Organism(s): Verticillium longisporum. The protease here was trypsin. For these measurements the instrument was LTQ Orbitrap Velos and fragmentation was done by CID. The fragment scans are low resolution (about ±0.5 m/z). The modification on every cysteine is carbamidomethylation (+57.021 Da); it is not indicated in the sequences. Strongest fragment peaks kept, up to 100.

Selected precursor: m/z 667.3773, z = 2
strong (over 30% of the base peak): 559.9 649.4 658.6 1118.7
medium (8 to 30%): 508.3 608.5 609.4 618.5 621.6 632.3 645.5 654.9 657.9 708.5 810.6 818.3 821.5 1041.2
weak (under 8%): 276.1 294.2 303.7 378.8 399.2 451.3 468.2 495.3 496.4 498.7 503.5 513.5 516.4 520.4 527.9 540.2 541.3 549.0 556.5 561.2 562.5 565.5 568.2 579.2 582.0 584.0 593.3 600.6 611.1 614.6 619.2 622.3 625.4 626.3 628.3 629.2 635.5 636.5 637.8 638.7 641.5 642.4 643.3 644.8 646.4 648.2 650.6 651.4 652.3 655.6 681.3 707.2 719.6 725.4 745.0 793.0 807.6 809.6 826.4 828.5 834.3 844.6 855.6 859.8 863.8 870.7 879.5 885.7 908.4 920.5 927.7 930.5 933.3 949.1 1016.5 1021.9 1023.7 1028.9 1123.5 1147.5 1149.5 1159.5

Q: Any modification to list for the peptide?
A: No modification to report.

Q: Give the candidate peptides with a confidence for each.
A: NTPTVLVTGYLR (confidence 99%)

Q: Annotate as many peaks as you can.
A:
451.3,y3
508.3,y4
559.9,y10²⁺
608.5,b6-H2O
626.3,b6
658.6,precursor-H2O²⁺
708.5,y6
725.4,b7
821.5,y7
826.4,b8
920.5,y8
1118.7,y10

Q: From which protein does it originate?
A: FAD-binding PCMH-type domain-containing protein (BN1708_003145, A0A0G4LAU5), residues 273 to 284 (not unique: other genes encoding it, 2).